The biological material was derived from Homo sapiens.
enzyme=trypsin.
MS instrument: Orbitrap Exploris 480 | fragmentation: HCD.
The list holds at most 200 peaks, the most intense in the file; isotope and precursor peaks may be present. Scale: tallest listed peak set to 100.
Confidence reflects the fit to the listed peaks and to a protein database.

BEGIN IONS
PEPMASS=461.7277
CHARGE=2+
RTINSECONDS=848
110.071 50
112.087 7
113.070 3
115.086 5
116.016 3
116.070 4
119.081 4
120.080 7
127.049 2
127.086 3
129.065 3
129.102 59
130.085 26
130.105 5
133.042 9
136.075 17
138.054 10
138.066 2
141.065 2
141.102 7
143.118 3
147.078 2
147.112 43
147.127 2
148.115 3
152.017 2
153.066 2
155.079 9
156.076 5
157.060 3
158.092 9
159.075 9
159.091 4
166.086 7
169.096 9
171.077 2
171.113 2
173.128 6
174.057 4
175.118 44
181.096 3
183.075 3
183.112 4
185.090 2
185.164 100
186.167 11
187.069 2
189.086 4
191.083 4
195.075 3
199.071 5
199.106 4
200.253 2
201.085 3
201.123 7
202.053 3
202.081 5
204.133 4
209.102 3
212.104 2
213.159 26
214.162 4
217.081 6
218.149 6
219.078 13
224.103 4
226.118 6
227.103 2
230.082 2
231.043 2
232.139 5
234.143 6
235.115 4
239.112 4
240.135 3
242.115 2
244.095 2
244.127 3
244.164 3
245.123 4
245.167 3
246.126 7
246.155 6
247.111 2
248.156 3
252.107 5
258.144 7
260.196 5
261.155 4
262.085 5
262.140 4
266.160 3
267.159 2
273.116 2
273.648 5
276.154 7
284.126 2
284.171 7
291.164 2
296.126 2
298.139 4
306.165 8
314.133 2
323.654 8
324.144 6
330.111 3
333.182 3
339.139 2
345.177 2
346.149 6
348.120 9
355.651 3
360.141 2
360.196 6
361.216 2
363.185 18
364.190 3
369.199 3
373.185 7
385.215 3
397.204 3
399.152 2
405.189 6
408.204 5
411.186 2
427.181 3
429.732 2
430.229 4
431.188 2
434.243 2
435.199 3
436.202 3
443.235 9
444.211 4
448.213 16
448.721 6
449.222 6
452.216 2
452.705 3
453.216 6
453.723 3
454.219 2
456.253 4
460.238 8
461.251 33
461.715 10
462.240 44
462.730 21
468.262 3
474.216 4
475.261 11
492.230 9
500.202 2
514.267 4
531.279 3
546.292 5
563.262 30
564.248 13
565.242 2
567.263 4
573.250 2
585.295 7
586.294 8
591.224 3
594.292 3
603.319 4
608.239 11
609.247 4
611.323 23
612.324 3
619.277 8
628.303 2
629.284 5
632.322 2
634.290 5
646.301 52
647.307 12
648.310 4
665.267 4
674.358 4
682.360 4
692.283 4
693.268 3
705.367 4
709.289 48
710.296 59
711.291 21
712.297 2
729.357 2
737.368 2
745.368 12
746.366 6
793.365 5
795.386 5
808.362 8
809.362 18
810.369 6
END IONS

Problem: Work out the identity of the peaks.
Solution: y1 147.112, y2 276.154, y3 363.185, y4 492.230, y5 563.262, y6 710.296, y6²⁺ 355.651, y7 809.362, y7²⁺ 405.189, b2 213.159, b3 360.196, y1-H2O 129.102, y1-NH3 130.085, y2-H2O 258.144, y3-H2O 345.177, y4-H2O 474.216, y6-CH4SO 646.301, y6-H2O 692.283, y6-NH3 693.268, y6-CH4SO²⁺ 323.654, y7-CH4SO 745.368, y7-CH4SO²⁺ 373.185, b6-H2O 629.284, a2 185.164, precursor-CH4SO²⁺ 429.732, precursor-NH3²⁺ 453.216, M(+15.99)AE-H2O internal 330.111, M(+15.99)AE internal 348.120, y1-H2O iso1 130.105, y1 iso1 148.115, a2 iso1 186.167, b2 iso1 214.162, y3 iso1 364.190, y6-CH4SO iso1 647.307, y6-CH4SO iso2 648.310, y7-CH4SO iso1 746.366, y7 iso1 810.369

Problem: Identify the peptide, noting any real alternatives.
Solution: LVM(+15.99)AESEK
Confidence: 0.99
Competing matches: -